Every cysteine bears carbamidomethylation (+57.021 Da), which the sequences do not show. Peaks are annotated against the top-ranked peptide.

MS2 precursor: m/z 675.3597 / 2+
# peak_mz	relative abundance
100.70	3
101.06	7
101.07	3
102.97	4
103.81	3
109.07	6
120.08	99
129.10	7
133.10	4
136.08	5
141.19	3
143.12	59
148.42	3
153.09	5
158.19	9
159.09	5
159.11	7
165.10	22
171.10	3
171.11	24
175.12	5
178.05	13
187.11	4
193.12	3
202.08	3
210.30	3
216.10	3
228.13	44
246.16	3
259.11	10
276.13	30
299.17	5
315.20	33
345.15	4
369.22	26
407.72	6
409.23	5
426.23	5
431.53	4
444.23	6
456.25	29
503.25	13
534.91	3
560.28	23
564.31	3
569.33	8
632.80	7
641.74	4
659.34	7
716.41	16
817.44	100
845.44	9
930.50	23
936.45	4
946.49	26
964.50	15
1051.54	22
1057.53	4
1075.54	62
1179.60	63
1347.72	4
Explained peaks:
315.20: y3
817.44: y7
409.23: y7^2+
964.50: y8
1051.54: y9
1179.60: y11
171.11: b2
228.13: b3
299.17: b4
129.10: y1-H2O
426.23: y4-H2O
946.49: y8-H2O
143.12: a2
216.10: int GAS
120.08: immonium F
136.08: immonium Y
Assignment: AVGASFPLYEPAK - 99%
Theoretical neutral mass: 1348.7027 Da
Mass error: +1.6 ppm
Share of listed intensity explained: 55%
Protein match: Proliferation marker protein Ki-67 (MKI67, P46013)
Position in protein: 332-344
Protein's organism: Homo sapiens

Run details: The sample originates from Homo sapiens. Conditions of this sample: strain: HEK293; material: nuclear extract; extract: biotinylated RNA oligonucleotide pull-down. Digested with trypsin. Instrument of acquisition: Q Exactive. These are deconvoluted peaks, so an ion of higher charge, the precursor included, can appear at its 1+ m/z.